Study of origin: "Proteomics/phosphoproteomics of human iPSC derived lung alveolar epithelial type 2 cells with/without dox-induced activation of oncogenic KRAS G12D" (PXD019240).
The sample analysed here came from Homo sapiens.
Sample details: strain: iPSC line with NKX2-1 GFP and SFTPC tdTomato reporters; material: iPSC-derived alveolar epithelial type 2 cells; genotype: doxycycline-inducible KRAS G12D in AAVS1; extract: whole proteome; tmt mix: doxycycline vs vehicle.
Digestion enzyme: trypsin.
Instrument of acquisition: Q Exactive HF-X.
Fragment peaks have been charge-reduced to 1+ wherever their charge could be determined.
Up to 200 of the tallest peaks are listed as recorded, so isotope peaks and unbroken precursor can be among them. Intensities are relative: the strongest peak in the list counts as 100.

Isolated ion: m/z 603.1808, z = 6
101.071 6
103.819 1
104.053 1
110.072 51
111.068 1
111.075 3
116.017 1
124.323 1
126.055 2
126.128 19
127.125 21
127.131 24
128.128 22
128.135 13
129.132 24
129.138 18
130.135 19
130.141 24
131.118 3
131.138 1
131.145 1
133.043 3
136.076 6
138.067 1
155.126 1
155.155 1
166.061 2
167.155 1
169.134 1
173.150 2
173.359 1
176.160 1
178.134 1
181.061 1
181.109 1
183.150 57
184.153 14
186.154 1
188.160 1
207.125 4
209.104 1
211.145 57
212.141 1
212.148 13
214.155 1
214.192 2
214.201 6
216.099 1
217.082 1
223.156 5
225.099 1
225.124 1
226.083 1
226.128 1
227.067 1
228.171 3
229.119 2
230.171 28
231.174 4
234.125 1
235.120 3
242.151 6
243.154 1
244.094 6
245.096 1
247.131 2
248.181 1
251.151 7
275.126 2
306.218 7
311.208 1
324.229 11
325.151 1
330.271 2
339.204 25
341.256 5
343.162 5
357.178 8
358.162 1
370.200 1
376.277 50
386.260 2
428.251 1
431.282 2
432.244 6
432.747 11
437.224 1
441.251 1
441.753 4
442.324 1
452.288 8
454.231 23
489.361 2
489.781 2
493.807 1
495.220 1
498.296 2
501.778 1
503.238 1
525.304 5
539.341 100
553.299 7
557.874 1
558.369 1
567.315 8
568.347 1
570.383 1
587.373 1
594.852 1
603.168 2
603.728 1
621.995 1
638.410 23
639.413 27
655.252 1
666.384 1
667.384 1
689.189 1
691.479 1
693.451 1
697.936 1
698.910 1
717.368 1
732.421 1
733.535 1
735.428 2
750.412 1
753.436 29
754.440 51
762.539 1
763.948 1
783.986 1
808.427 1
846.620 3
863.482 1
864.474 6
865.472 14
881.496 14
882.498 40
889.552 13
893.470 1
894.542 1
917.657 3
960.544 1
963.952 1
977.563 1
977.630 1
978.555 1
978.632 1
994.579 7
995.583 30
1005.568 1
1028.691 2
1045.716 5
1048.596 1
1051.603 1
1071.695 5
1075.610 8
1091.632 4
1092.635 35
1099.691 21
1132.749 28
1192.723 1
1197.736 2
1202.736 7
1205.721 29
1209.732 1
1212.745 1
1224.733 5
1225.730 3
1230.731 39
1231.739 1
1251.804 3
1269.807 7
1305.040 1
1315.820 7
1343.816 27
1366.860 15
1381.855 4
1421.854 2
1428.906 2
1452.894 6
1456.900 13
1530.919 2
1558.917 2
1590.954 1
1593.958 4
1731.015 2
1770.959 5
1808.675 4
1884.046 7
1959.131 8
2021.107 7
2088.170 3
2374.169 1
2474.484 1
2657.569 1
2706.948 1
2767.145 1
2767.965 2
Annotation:
- 376.277: y_1 +K(+229.16)
- 733.535: y_2 +K(+229.16)
- 846.620: y_3 +L
- 917.657: y_4 +A
- 1045.716: y_5 +Q
- 1132.749: y_6 +S
- 1269.807: y_7 +H
- 1366.860: y_8 +P
- 763.948: y_9 2+ +C(+57.02)
- 1770.959: y_11 +DE
- 1884.046: y_12 +L
- 2021.107: y_13 +H
- 889.552: b_4
- 493.807: b_5 2+ +P
- 1099.691: b_6 +L
- 1230.731: b_7 +M
- 1343.816: b_8 +I
- 1456.900: b_9 +I
- 1593.958: b_10 +H
- 1731.015: b_11 +H
- 1959.131: b_13 +LD
- 2088.170: b_14 +E
- 1028.691: y_5-NH3
- 557.874: y_6-H2O 2+
- 558.369: y_6-NH3 2+
- 1251.804: y_7-H2O
- 1071.695: a_6
- 1202.736: a_7
- 1315.820: a_8
- 1428.906: a_9
- 358.162: LDE internal
- 495.220: HLDE internal
- 503.238: HHLD internal
- 568.347: PLMII internal
- 101.071: immonium Q
- 104.053: immonium M
- 110.072: immonium H
- 133.043: immonium C(cam)
- 230.171: whole tag
- 126.128: tag reporter
- 127.125: tag reporter
- 127.131: tag reporter
- 128.128: tag reporter
- 128.135: tag reporter
- 129.132: tag reporter
- 129.138: tag reporter
- 130.135: tag reporter
- 130.141: tag reporter
- 131.138: tag reporter
- 131.145: tag reporter
- 111.075: immonium H isotope
- 231.174: whole tag isotope
- 1231.739: b_7 isotope
Potential peptides:
#1 (+229.16)-TSNK(+229.16)PLMIIHHLDEC(+57.02)PHSQALK(+229.16)K(+229.16) (0.99)
PTMs: a TMT 6/10/11-plex tag on the N-terminus, a TMT 6/10/11-plex tag on K4, carbamidomethylation on C15, a TMT 6/10/11-plex tag on K22 and a TMT 6/10/11-plex tag on K23
Formula: C149[13C]16H273N39[15N]4O42S2
Calculated mass: 3613.0408 Da
Matched intensity: 40%
Bonds covered: 19 of 22
Protein: Anterior gradient protein 2 homolog (AGR2, O95994)
Protein positions: 67-89
Organism: Homo sapiens
Observed mass: 3613.041 Da